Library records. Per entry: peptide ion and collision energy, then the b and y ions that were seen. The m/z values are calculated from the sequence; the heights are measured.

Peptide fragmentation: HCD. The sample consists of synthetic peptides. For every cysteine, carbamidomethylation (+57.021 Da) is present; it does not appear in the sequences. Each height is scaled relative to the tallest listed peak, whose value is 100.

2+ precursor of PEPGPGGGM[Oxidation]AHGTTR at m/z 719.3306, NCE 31
- 227.103,6 b2+
- 381.177,1 b4+
- 434.236,2 y4+
- 529.246,12 y11++
- 557.757,7 y12++
- 571.295,1 y5+
- 606.283,100 y13++
- 670.804,1 y14++
- 1057.484,2 y11+
- 1114.506,1 y12+
- 1211.559,4 y13+

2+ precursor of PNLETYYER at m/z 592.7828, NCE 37
- 175.119,76 y1+
- 212.103,100 b2+
- 325.187,12 b3+
- 454.230,4 b4+
- 467.225,17 y3+
- 630.288,22 y4+
- 731.336,73 y5+
- 860.378,44 y6+
- 973.463,51 y7+
- 1087.505,45 y8+

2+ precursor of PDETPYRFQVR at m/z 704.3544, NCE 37
- 175.119,57 y1+
- 213.087,51 b2+
- 274.187,6 y2+
- 342.130,32 b3+
- 353.211,1 y5++
- 402.246,6 y3+
- 434.743,1 y6++
- 443.177,11 b4+
- 483.269,19 y7++
- 533.793,49 y8++
- 540.230,1 b5+
- 549.314,17 y4+
- 567.764,3 b9++
- 598.315,100 y9++
- 655.828,7 y10++
- 859.394,3 b7+
- 965.532,5 y7+
- 1134.521,6 b9+
- 1233.590,3 b10+

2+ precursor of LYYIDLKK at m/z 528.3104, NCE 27
- 147.113,7 y1+
- 275.208,6 y2+
- 277.155,63 b2+
- 388.292,10 y3+
- 390.237,13 y6++
- 440.218,10 b3+
- 471.768,18 y7++
- 503.319,13 y4+
- 616.403,23 y5+
- 668.329,3 b5+
- 779.466,100 y6+
- 942.529,21 y7+

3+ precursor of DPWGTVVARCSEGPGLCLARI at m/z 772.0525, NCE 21
- 213.087,11 b2+
- 399.166,22 b3+
- 450.260,22 y8++
- 478.771,22 y9++
- 557.235,11 b5+
- 632.355,11 y5+
- 679.812,22 b12++
- 708.322,11 b13++
- 744.874,11 y13++
- 780.393,33 y14++
- 829.927,56 y15++
- 879.461,33 y16++
- 929.985,33 y17++
- 956.535,11 y9+
- 958.496,100 y18++
- 1051.535,33 y19++

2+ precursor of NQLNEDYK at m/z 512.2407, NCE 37
- 147.113,36 y1+
- 243.109,35 b2+
- 310.176,100 y2+
- 356.193,8 b3+
- 425.203,23 y3+
- 554.246,16 y4+
- 668.289,45 y5+
- 781.373,31 y6+

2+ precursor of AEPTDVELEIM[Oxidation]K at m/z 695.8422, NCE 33
- 147.113,21 y1+
- 201.087,33 b2+
- 294.148,37 y2+
- 298.140,2 b3+
- 407.232,29 y3+
- 439.239,2 y7++
- 536.275,22 y4+
- 595.802,100 y10++
- 613.283,2 b6+
- 649.359,28 y5+
- 778.401,41 y6+
- 877.470,23 y7+
- 992.497,50 y8+
- 1093.545,41 y9+
- 1190.597,25 y10+

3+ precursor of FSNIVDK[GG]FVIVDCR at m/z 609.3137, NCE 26
- 175.119,1 y1+
- 235.108,9 b2+
- 275.126,3 y4++
- 331.668,9 y5++
- 335.150,22 y2+
- 349.151,13 b3+
- 381.202,3 y6++
- 450.177,28 y3+
- 462.235,14 b4+
- 549.245,66 y4+
- 561.303,11 b5+
- 575.805,4 y8++
- 582.806,5 b9++
- 633.319,8 y9++
- 639.348,2 b10++
- 662.329,100 y5+
- 676.330,4 b6+
- 682.853,21 y10++
- 739.395,7 y11++
- 761.397,31 y6+
- 796.417,13 y12++
- 839.933,12 y13++
- 908.466,12 y7+
- 918.468,7 b7+
- 1065.536,16 b8+
- 1164.605,13 b9+
- 1265.631,2 y9+
- 1277.689,2 b10+
- 1364.699,1 y10+

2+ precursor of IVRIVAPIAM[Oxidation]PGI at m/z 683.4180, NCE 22
- 286.176,100 y3+
- 433.212,7 y4+
- 467.316,7 b9++
- 504.249,2 y5+
- 540.834,14 b10++
- 581.413,8 b5+
- 617.871,7 b12++
- 652.450,14 b6+
- 714.385,10 y7+
- 785.423,5 y8+
- 862.587,7 b8+
- 933.624,9 b9+
- 1080.660,67 b10+